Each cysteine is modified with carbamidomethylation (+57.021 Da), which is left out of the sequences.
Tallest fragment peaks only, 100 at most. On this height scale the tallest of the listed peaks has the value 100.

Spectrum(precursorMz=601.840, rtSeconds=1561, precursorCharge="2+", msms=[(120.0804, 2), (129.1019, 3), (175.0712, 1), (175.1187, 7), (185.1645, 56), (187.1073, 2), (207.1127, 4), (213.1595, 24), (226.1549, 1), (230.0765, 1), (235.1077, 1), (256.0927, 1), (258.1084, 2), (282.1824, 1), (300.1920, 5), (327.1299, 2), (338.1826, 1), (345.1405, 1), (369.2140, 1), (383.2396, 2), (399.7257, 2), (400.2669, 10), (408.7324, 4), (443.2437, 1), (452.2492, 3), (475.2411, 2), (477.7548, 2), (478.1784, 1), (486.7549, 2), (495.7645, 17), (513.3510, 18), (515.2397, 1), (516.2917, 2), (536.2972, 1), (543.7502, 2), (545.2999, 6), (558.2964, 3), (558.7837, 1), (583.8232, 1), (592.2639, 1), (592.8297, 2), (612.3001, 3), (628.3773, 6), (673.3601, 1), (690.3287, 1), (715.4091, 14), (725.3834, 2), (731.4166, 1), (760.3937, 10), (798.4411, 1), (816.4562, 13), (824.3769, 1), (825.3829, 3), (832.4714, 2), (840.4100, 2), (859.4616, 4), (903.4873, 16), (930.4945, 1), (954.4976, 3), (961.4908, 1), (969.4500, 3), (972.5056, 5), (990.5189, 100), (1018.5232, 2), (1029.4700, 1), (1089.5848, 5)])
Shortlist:
* LVSSTSDLPKR - near certain, 99%
Calculated mass: 1201.6667 Da
Bonds covered: 9 of 10
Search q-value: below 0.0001
Protein: Hydroxymethylglutaryl-CoA synthase, mitochondrial (HMGCS2, P54868)
Position in protein: 438-448
Observed mass: 1201.665 Da
Residues whose order the peaks leave open: P9-K10
Identified fragments: {"y1+": 175.1187, "y3+": 400.2669, "y4+": 513.3510, "y5+": 628.3773, "y6+": 715.4091, "y7+": 816.4562, "y7++": 408.7324, "y8+": 903.4873, "y8++": 452.2492, "y9+": 990.5189, "y9++": 495.7645, "y10+": 1089.5848, "y10++": 545.2999, "b2+": 213.1595, "b3+": 300.1920, "b7+": 690.3287, "y3-NH3+": 383.2396, "y7-H2O+": 798.4411, "y7-H2O++": 399.7257, "y8-H2O++": 443.2437, "y9-H2O+": 972.5056, "y9-H2O++": 486.7549, "y10-H2O++": 536.2972, "b3-H2O+": 282.1824, "b4-H2O+": 369.2140, "a2+": 185.1645, "p-H2O++": 592.8297, "SS internal": 175.0712, "VS internal": 187.1073, "PK internal": 226.1549}

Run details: The analysed material came from Homo sapiens. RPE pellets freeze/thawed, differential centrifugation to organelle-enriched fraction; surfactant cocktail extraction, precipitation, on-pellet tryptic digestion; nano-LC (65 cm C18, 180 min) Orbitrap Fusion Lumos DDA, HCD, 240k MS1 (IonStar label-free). Experimental condition: material: retinal pigment epithelium, organelle-enriched fraction; clinical group: early AMD (Minnesota Grading System stage 2). The peptides come from proteins digested with trypsin. The mass spectrometer was Orbitrap Fusion Lumos.